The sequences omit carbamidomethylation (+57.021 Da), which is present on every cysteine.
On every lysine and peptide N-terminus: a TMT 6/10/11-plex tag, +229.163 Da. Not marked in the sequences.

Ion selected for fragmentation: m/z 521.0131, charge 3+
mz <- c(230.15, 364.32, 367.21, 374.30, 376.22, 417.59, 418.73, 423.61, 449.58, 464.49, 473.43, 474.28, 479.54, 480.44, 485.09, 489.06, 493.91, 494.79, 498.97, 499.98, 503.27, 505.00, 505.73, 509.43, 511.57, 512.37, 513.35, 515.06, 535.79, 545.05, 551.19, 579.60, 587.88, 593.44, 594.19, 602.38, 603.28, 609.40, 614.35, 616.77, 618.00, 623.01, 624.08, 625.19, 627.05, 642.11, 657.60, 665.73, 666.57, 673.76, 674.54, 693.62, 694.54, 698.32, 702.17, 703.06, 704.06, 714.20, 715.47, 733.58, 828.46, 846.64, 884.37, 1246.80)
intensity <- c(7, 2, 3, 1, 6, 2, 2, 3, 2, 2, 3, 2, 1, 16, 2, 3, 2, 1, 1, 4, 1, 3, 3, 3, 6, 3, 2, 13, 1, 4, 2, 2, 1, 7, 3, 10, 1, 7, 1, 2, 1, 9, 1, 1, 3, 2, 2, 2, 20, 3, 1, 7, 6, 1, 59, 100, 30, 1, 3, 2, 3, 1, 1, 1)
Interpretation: SGVELLKK
Posterior probability: 0.99
Modified residues: only the fixed ones; Calculated mass: 1560.0219 Da; Share of listed intensity explained: 19%; Protein's organism: Rattus norvegicus; Measured neutral mass: 1560.017 Da; Residues whose order the peaks leave open: G2-V3
Explained peaks:
mz,ion
480.44,y(4)^2
515.06,prec-18^3
602.38,b(4)
623.01,y(7)^2
593.44,b(7)^2
376.22,y(1)
545.05,y(5)^2
473.43,b(3)
367.21,y(2)^2
715.47,b(5)
828.46,b(6)
603.28,b(4) isotope

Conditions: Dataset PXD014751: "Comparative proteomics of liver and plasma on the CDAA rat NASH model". Organism(s): Rattus norvegicus. Recorded for this sample: strain: Han Wistar (RjHan:WI); time: 12 weeks on diet; diet: CDAA and CSAA animals mixed in one TMT plex. Peptides were generated by digestion with trypsin. MS2 spectra: CID, acquired on Orbitrap Fusion Lumos. Fragment masses are of low resolution, good to about 0.5 m/z.